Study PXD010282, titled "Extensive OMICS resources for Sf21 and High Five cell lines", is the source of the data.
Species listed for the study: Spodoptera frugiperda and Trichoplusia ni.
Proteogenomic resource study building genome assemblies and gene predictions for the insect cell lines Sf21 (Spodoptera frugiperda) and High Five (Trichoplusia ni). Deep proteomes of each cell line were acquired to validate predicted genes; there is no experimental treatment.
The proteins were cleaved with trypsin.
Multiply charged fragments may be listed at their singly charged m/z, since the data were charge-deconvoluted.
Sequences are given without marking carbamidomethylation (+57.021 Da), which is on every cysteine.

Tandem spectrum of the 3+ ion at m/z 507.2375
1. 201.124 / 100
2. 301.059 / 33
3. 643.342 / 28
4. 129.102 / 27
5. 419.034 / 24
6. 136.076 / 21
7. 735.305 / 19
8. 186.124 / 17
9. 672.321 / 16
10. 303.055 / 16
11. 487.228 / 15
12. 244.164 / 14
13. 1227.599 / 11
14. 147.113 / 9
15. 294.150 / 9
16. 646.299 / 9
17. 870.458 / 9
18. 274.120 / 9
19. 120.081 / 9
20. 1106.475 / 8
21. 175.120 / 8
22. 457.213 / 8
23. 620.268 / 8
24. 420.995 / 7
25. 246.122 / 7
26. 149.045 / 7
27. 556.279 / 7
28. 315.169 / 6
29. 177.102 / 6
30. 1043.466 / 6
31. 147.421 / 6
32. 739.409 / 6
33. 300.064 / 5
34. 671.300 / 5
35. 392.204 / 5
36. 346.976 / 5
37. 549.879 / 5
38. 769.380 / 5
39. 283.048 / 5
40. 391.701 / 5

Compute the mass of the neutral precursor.
Neutral mass = 3 × (m/z − 1.00728) = 1518.691 Da.

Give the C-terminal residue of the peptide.
Lysine [K].

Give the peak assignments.
129.102: y1-18
136.076: immonium Y
147.113: y1
201.124: a2
294.150: y2
315.169: internal GKE
457.213: y3
556.279: y4-64
646.299: y10^2+
672.321: b6
735.305: y5
1106.475: y8
1227.599: y10-64

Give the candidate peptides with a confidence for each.
1. DIGKEELDYYM(+15.99)K, probability 99%

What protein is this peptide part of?
Cytoplasmic tRNA 2-thiolation protein 2 (LOC113496315, A0A7E5VSG3, Trichoplusia ni), residues 77 to 88.

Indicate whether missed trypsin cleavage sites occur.
Yes; the enzyme missed 1, after K4.

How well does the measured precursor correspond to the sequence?
Referenced to the computed m/z of 507.2377, the error is -0.4 ppm.